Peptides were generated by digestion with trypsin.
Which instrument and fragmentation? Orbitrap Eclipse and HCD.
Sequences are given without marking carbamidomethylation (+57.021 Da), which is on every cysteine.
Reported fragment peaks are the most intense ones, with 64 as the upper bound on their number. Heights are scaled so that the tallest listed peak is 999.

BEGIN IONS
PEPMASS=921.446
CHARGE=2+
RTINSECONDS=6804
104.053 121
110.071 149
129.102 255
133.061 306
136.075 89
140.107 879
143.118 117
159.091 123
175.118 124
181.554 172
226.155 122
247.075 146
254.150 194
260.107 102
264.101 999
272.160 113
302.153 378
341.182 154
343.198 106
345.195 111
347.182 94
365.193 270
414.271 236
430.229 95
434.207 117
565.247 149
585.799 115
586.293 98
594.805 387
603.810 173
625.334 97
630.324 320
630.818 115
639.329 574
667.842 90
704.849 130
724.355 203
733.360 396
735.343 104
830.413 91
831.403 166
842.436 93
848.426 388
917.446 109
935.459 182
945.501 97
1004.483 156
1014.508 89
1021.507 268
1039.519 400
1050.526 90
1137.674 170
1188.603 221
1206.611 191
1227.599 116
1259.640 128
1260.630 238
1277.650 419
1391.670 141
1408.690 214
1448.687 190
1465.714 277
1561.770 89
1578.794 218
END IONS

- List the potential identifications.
    QVHPDTGISSK(+56.03)AMGIMN 0.90

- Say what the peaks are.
  264.10 = y2; 639.33 = b12++; 1277.65 = b12; 733.36 = b14++; 848.43 = b8; 594.81 = b11-H2O++; 302.15 = int MGI; 630.32 = b12-H2O++; 133.06 = y1; 1465.71 = b14; 365.19 = b3; 1260.63 = b12-NH3; 1188.60 = b11-H2O; 1578.79 = b15; 1408.69 = b13; 724.36 = b14-H2O++; 254.15 = int SK(+56.03)-H2O; 1206.61 = b11; 1448.69 = b14-NH3; 935.46 = b9; 603.81 = b11++; 831.40 = b8-NH3; 1004.48 = b10-H2O; 110.07 = immonium H; 565.25 = y5; 247.08 = y2-NH3; 1391.67 = b13-NH3; 704.85 = b13++; 1259.64 = b12-H2O; 104.05 = immonium M; 434.21 = y4; 630.82 = b12-NH3++; 272.16 = int SK(+56.03); 917.45 = b9-H2O; 343.20 = int SK(+56.03)A; 735.34 = b7; 260.11 = int AMG; 430.23 = int SSK(+56.03)A; 347.18 = b3-H2O; 830.41 = b8-H2O; 1561.77 = b15-NH3

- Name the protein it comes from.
  Histone H2B type 3-B (H2BC26, Q8N257, Homo sapiens), residues 48 to 64 (not unique: other genes encoding it, 13).

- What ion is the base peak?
  The peak at m/z 264.101 is the ion y2, which here means the last 2 residues (MN), charge 1+.

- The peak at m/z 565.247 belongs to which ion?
  At m/z 565.247: y5, corresponding to the last 5 residues (MGIMN), charge 1+.

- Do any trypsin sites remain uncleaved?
  Zero.